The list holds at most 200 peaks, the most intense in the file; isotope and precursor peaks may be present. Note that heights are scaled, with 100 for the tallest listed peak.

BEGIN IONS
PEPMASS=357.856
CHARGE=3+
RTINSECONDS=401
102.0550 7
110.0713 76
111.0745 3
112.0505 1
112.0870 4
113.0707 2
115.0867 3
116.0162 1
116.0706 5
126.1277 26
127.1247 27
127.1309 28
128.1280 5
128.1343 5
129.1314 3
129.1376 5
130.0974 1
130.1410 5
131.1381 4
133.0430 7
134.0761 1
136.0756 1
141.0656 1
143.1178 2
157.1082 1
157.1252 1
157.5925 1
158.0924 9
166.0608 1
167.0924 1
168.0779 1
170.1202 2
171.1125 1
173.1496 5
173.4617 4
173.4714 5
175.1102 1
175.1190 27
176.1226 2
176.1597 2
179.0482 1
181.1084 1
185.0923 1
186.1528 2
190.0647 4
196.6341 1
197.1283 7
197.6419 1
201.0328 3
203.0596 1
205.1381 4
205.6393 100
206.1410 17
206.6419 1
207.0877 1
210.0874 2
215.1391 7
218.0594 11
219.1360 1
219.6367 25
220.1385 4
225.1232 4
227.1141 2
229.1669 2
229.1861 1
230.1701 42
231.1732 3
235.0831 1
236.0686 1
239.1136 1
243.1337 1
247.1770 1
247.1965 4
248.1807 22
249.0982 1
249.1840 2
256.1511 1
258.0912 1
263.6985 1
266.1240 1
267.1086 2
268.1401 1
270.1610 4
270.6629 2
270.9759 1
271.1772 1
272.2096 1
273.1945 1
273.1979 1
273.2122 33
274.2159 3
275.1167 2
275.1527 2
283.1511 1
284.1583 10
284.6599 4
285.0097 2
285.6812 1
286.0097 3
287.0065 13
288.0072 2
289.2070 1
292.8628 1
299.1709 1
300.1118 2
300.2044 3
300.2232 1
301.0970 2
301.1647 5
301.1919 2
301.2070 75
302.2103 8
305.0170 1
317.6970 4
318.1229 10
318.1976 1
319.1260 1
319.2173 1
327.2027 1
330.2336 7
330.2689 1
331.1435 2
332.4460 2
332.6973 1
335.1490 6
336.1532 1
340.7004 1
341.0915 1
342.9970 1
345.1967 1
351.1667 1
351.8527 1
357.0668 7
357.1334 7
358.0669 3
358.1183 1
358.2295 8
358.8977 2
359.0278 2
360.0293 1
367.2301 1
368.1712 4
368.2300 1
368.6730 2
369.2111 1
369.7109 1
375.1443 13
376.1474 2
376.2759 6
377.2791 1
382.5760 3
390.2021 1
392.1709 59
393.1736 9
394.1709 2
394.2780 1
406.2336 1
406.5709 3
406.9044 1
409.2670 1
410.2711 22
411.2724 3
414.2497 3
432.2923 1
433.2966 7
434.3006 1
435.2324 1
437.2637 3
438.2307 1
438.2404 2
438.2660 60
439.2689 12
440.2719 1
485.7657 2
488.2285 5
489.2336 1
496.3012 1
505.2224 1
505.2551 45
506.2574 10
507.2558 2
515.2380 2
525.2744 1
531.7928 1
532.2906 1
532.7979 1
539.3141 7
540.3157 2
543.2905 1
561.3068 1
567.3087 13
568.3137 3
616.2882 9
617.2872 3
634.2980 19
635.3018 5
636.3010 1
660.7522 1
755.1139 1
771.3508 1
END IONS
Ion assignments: 102.06 -> immonium E, 110.07 -> immonium H, 111.07 -> immonium H M+1, 112.09 -> immonium R-NH3, 126.13 -> reporter, 127.12 -> reporter, 127.13 -> reporter, 128.13 -> reporter, 128.13 -> reporter, 129.13 -> reporter, 129.14 -> reporter, 130.14 -> reporter, 131.14 -> reporter, 133.04 -> immonium C(cam), 143.12 -> internal LG-CO, 157.11 -> y1-H2O, 158.09 -> y1-NH3, 168.08 -> y2^2, 171.11 -> internal LG, 175.12 -> y1, 176.12 -> y1 M+1, 190.06 -> internal GC[+57.0215]-CO, 215.14 -> internal EL-CO, 218.06 -> internal GC[+57.0215], 219.64 -> b2^2, 220.14 -> b2^2 M+1, 225.12 -> internal EL-H2O, 230.17 -> whole tag, 231.17 -> whole tag M+1, 239.11 -> internal HE-CO, 243.13 -> internal EL, 249.10 -> internal HE-H2O, 267.11 -> internal HE, 273.21 -> a1, 274.22 -> a1 M+1, 275.15 -> b3-H2O^2, 284.16 -> b3^2, 284.66 -> b3^2 M+1, 301.21 -> b1, 302.21 -> b1 M+1, 318.12 -> y2-NH3, 319.13 -> y2-NH3 M+1, 331.14 -> internal LGC[+57.0215], 335.15 -> y2, 336.15 -> y2 M+1, 340.70 -> b4^2, 351.85 -> p-H2O^3, 369.21 -> b5^2, 369.71 -> b5^2 M+1, 375.14 -> y3-NH3, 376.15 -> y3-NH3 M+1, 392.17 -> y3, 393.17 -> y3 M+1, 410.27 -> a2, 411.27 -> a2 M+1, 438.27 -> b2, 439.27 -> b2 M+1, 440.27 -> b2 M+2, 488.23 -> y4-NH3, 489.23 -> y4-NH3 M+1, 505.26 -> y4, 506.26 -> y4 M+1, 507.26 -> y4 M+2, 539.31 -> a3, 540.32 -> a3 M+1, 567.31 -> b3, 568.31 -> b3 M+1, 616.29 -> y5-H2O, 617.29 -> y5-H2O M+1, 634.30 -> y5, 635.30 -> y5 M+1, 636.30 -> y5 M+2, 771.35 -> y6
Candidate: [+229.1629]-AHELGC[+57.0215]R
Estimated confidence: 0.99
PTMs: a TMT 6/10/11-plex tag on the N-terminus and carbamidomethylation on C6 | Matched intensity: 68% | Cleavages seen: 6 of 6 | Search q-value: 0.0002 | Protein: Aldo-keto reductase-like protein (CTHT_0072130, G0SFU1) | Protein's organism: Chaetomium thermophilum | Precursor neutral mass: 1070.546 Da

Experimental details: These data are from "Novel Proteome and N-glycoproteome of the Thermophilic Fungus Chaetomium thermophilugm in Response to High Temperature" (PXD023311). Species of origin: Thermochaetoides thermophila. The study asks how the thermophilic fungus Chaetomium thermophilum adapts to high temperature. Mycelia grown for 3 days at the minimum, optimum and maximum growth temperatures (30, 50 and 55 °C) were compared by TMT-labelled quantitative proteomics and HILIC-enriched N-glycoproteomics. The sample was digested using trypsin. Acquisition details: instrument Q Exactive Plus, fragmentation HCD.